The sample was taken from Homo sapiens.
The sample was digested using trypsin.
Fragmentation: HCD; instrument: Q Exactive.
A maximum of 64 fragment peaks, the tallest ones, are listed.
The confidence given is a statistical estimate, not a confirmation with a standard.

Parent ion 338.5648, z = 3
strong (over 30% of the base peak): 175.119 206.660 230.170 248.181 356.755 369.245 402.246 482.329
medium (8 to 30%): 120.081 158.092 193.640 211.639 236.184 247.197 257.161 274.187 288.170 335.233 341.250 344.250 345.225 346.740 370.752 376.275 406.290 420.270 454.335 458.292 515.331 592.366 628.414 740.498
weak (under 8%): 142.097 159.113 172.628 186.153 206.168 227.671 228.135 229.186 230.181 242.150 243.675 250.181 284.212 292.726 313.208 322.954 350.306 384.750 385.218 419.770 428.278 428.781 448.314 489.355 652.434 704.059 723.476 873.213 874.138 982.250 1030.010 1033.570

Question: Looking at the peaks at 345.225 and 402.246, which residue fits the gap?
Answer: The peaks are 57.021 apart, matching glycine (G) with residue mass 57.021.

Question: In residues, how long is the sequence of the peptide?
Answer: Residue count: 7.

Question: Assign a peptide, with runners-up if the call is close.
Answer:
  [TMT6plex]-RIIGAVR, probability 90%
  [TMT6plex]-RLLGAVR, probability 5%

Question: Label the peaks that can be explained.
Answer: 175.119 = y1 +R, 274.187 = y2 +V, 345.225 = y3 +A, 402.246 = y4 +G, 515.331 = y5 +I, 628.414 = y6 +I, 193.640 = b1²⁺ +[TMT6plex]-R, 250.181 = b2²⁺ +I, 335.233 = b4²⁺ +IG, 740.498 = b5 +A, 370.752 = b5²⁺, 158.092 = y1-NH3, 257.161 = y2-NH3, 385.218 = y4-NH3, 482.329 = b2-NH3, 652.434 = b4-NH3, 723.476 = b5-NH3, 228.135 = int GAV, 242.150 = int IGA, 230.170 = cleaved tag